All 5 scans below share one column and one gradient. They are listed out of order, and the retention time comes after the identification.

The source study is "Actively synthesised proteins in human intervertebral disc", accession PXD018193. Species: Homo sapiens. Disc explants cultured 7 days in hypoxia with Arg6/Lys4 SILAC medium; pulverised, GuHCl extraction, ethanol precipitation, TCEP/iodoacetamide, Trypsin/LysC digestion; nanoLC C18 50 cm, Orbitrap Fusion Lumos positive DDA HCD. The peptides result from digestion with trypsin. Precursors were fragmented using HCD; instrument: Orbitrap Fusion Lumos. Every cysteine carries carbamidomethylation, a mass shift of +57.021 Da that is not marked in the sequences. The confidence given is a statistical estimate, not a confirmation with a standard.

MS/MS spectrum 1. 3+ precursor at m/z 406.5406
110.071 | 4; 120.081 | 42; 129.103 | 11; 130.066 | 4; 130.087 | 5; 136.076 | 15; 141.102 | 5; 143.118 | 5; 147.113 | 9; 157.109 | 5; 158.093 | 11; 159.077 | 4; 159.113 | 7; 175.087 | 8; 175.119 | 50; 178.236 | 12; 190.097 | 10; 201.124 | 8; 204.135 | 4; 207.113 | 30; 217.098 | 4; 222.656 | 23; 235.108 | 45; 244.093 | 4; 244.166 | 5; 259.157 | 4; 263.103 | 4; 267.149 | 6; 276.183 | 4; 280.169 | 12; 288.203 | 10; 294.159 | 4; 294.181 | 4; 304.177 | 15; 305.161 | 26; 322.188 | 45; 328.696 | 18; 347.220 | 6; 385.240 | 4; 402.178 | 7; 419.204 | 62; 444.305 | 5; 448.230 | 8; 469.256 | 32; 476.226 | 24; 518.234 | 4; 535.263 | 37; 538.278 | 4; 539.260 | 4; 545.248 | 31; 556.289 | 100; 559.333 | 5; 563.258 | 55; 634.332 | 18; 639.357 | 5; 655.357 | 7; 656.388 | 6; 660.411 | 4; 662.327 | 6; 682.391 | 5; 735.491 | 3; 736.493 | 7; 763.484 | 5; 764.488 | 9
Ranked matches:
* RFN(+0.98)GSVSFFR | very strong
Explained peaks: 556.289 (y4), 419.204 (b3), 563.258 (b5), 175.119 (y1), 322.188 (y2), 235.108 (internal SF), 120.081 (imm. F), 535.263 (a5), 469.256 (y3), 545.248 (b5-18), 207.113 (internal SF-28), 305.161 (y2-17), 476.226 (b4), 634.332 (a6), 304.177 (b2), 158.093 (y1-17), 448.230 (a4), 402.178 (b3-17), 655.357 (y5), 662.327 (b6), 157.109 (y1-18), 217.098 (internal SF-18), 263.103 (internal FN(+0.98)), 539.260 (y4-17), 538.278 (y4-18), 276.183 (a2)
RT: 61.0 min

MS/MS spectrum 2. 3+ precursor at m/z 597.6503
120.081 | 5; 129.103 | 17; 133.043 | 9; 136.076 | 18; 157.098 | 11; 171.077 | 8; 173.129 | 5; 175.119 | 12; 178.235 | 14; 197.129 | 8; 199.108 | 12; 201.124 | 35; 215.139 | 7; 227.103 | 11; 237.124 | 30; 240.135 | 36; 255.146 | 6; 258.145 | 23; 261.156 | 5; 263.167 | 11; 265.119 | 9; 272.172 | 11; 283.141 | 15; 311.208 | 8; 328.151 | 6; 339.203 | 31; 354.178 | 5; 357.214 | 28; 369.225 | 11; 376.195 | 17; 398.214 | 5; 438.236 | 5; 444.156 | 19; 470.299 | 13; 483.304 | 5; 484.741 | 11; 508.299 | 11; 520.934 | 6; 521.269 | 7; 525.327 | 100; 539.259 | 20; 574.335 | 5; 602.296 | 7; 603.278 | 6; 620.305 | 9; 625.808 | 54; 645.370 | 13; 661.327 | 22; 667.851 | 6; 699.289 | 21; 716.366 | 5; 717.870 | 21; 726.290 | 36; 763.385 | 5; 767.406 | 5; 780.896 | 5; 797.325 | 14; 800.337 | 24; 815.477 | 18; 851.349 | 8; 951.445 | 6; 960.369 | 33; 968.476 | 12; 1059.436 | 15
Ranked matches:
* (+43.01)-LTVLAPGQPACDPRPR | strong
Explained peaks: 525.327 (y4), 625.808 (y11^2), 240.135 (b2-18), 201.124 (internal TV), 339.203 (b3-18), 357.214 (b3), 258.145 (b2), 661.327 (y12^2), 717.870 (y13^2), 444.156 (internal PACD), 129.103 (a1), 283.141 (internal PGQ), 470.299 (b4), 968.476 (y8), 175.119 (y1), 272.172 (y2), 263.167 (y4^2), 157.098 (b1), 508.299 (y4-17), 484.741 (y8^2), 133.043 (imm. C(cam)), 951.445 (y8-17), 255.146 (y2-17), 354.178 (internal APGQ), 173.129 (internal TV-28), 767.406 (y14^2)
RT: 71.4 min

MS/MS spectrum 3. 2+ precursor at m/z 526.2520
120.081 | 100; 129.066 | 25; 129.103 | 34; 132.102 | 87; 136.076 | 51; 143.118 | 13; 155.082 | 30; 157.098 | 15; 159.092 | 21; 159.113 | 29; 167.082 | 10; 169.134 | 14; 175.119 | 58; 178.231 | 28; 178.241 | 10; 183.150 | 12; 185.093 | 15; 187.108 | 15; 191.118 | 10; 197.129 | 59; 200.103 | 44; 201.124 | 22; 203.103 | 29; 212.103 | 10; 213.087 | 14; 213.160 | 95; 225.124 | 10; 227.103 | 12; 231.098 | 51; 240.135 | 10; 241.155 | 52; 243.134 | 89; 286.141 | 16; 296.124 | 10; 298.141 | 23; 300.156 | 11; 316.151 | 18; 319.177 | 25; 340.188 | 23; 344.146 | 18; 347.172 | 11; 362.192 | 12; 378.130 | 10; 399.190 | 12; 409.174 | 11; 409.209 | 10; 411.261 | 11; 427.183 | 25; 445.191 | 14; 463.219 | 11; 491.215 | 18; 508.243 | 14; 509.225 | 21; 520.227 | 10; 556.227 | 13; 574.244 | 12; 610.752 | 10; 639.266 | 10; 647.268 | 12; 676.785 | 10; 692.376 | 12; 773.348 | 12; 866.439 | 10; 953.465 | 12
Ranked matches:
* AGAFDDLTEL | very strong
Explained peaks: 120.081 (imm. F), 243.134 (y2-18), 132.102 (y1), 200.103 (b3), 319.177 (a4), 129.066 (b2), 491.215 (internal FDDL), 344.146 (internal DDL), 445.191 (internal DDLT), 362.192 (y3), 773.348 (b8-18), 347.172 (b4), 378.130 (internal FDD)
RT: 113.9 min

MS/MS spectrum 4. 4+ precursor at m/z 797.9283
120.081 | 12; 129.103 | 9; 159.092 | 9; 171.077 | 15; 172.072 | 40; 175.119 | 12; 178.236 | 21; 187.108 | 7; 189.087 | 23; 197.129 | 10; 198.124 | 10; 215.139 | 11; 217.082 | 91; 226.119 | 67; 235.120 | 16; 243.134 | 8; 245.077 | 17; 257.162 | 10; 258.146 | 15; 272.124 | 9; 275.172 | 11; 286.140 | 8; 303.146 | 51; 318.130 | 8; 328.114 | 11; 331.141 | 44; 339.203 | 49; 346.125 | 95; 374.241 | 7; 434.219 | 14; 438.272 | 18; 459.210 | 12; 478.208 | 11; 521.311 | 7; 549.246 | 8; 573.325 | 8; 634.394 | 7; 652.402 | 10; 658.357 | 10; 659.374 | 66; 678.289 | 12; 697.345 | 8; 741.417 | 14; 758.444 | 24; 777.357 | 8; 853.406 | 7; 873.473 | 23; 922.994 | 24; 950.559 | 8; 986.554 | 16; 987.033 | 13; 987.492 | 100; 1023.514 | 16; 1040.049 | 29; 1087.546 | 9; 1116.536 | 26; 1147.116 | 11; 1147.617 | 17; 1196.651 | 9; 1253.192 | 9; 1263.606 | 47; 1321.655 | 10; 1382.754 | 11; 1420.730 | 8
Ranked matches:
* TDELPQLVTLPHPN(+0.98)LHGPEILDVPSTVQK | strong
Explained peaks: 346.125 (b3), 217.082 (b2), 659.374 (y6), 339.203 (internal LPQ), 1040.049 (y19^2), 758.444 (y7), 922.994 (y17^2), 873.473 (y8), 189.087 (a2), 438.272 (internal PQLV), 1147.617 (y21^2 M+1), 986.554 (y9), 258.146 (y2-17), 741.417 (y7-17), 459.210 (b4), 275.172 (y2), 1382.754 (y13), 1147.116 (y21^2), 328.114 (b3-18), 257.162 (y2-18), 652.402 (internal PQLVTL), 1253.192 (y23^2), 129.103 (y1-18), 1196.651 (y22^2), 286.140 (internal PST), 318.130 (a3), 697.345 (internal PHPN(+0.98)LH), 374.241 (y3)
RT: 121.7 min

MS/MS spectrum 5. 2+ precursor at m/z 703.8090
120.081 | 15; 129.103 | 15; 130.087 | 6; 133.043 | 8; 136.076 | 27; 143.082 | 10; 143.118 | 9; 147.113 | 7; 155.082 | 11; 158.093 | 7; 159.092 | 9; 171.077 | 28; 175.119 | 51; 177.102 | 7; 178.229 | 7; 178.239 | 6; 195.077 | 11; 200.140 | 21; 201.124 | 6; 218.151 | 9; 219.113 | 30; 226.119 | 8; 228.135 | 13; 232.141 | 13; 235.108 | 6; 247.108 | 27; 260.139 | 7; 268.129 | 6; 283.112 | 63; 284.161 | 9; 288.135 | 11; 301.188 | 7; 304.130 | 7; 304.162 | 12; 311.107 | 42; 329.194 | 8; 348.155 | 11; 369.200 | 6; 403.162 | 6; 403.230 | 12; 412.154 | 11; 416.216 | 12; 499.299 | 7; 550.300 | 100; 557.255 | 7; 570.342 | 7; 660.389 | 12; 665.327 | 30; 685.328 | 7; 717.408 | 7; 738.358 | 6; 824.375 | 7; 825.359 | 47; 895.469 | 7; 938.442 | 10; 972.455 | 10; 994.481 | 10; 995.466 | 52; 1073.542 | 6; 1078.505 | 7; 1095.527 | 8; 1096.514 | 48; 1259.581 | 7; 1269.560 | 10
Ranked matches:
* M(+15.99)YTGLCN(+0.98)FVER | very strong
Explained peaks: 550.300 (y4), 283.112 (a2), 995.466 (y8), 175.119 (y1), 1096.514 (y9), 825.359 (y6), 311.107 (b2), 665.327 (y5), 136.076 (imm. Y), 247.108 (b2-64), 120.081 (imm. F), 403.230 (y3), 304.162 (y2), 412.154 (b3), 348.155 (b3-64), 938.442 (y7), 133.043 (imm. C(cam)), 158.093 (y1-17), 1259.581 (y10), 1078.505 (y9-18)
RT: 65.2 min